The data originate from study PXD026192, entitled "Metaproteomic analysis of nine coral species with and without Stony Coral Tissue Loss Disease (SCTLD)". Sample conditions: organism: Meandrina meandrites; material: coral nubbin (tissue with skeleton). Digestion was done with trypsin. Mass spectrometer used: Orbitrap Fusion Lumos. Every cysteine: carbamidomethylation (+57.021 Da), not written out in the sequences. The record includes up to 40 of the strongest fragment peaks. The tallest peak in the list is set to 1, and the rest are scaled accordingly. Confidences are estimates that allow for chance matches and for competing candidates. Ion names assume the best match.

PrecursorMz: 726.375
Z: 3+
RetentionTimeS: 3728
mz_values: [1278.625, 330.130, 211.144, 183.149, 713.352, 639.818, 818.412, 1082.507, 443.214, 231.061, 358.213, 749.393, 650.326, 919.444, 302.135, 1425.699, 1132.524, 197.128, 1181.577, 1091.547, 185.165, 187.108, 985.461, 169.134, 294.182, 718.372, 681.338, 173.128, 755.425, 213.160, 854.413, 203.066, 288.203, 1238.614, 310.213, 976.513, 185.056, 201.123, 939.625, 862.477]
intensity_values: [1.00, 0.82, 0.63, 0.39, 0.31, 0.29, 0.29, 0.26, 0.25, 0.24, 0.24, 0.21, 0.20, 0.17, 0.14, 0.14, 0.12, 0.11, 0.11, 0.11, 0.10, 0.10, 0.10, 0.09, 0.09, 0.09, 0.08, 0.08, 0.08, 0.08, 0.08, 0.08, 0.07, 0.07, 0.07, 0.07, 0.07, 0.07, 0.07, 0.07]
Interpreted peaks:
294.182	y2 +FK
681.338	y5 +QQM
919.444	y7 +TH
1082.507	y8 +Y
1181.577	y9 +V
1278.625	y10 +P
639.818	y10^2
1425.699	y11 +F
713.352	y11^2
231.061	b2 +DD
330.130	b3 +V
443.214	b4 +I
203.066	a2
302.135	a3
169.134	int(VP-CO)
183.149	int(PL-CO)
185.165	int(VI-CO)
197.128	int(VP)
211.144	int(PL)
213.160	int(VI)
310.213	int(IVP)
358.213	int(PLF)
Candidate: DDVIVPLFPVYTHQQMFK
Chance of being right: 99%
Calculated monoisotopic mass: 2176.1027 Da | Share of listed intensity explained: 75% | Bonds covered: 10 of 17 | Order not fixed by the main ion series: V5-L7, T12-H13, Q14-M16, F17-K18